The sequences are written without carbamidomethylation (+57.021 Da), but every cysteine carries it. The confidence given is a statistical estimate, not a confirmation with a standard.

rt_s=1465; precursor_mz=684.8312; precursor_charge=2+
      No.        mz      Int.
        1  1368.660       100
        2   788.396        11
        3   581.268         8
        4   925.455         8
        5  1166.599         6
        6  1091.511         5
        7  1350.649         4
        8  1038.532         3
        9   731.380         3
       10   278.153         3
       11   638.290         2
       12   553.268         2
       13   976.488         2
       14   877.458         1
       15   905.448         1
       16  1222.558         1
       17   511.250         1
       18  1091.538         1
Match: SDGALHGPGIADMK, 0.99
Modified residues: none
Molecular formula: C57H93N17O20S
Calculated mass: 1367.6503 Da
Mass error: -1.8 ppm
Share of listed intensity explained: 95%
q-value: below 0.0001
From protein: Carboxypeptidase G2 (CCNA_01677, A0A0H3C8N3)
Taxon: Caulobacter vibrioides
Order not shown by the fragments: S1-D2, G3-A4, P8-I10
Peak labels:
  278.153 y2
  731.380 y7
  788.396 y8
  925.455 y9
  1038.532 y10
  1166.599 y12
  581.268 b6
  638.290 b7
  905.448 b10
  976.488 b11
  1091.511 b12
  1222.558 b13
  877.458 a10
  1368.660 precursor

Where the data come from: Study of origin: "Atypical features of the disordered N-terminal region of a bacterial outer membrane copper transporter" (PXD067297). The sample was obtained from Caulobacter vibrioides NA1000. The sample: strain: NA1000; medium: PYE. Proteolysis: trypsin. Recorded on timsTOF Pro.